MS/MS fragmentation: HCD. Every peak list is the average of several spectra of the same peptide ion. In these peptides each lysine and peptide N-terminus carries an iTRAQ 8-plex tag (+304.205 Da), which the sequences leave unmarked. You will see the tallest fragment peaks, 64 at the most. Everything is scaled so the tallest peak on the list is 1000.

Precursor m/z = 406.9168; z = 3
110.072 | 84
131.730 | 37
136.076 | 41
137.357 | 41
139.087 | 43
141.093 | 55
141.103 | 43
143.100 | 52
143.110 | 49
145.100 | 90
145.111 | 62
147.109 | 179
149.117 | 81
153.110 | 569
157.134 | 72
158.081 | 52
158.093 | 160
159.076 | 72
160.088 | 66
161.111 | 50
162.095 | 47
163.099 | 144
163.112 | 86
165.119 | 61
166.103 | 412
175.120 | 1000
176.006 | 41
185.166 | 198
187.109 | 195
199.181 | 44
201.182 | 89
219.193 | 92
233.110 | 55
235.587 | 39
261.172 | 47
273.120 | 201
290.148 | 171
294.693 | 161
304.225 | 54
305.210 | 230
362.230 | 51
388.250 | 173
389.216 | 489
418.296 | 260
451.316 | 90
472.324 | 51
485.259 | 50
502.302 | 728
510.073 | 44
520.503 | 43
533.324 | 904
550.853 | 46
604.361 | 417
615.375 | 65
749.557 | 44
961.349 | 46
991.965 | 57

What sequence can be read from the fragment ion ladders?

With a charge of 3+, the precursor at m/z 406.9168 amounts to 1217.729 Da as a neutral molecule.

y ladder (C-terminus first), start = water + proton (19.018):
y1 175.120: +156.102 = R
y2 290.148: +115.028 = D
y3 389.216: +99.068 = V
y4 502.302: +113.086 = L/I
y5 615.375: +113.073 = L/I
Remaining mass between the last y ion and MH+: 603.36 = possibly L/I + W, after taking off the terminal +304.21 (order not shown)

b ladder (N-terminus first), start = proton (1.007):
b1 418.296: +417.289 = L/I with the terminal +304.21
b2 533.324: +115.028 = D
b3 604.361: +71.037 = A

The matching sequence is IDAILVDR, which has a calculated mass of 1217.729 Da. Telling L from I takes more than these masses.

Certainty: 99%
Identified fragments:
y1 +R 175.120
y2 +D 290.148
y3 +V 389.216
y4 +L 502.302
y5 +I 615.375
b1 +I 418.296
b2 +D 533.324
b3 +A 604.361
y1-NH3 158.093
y2-NH3 273.120
intact tag 305.210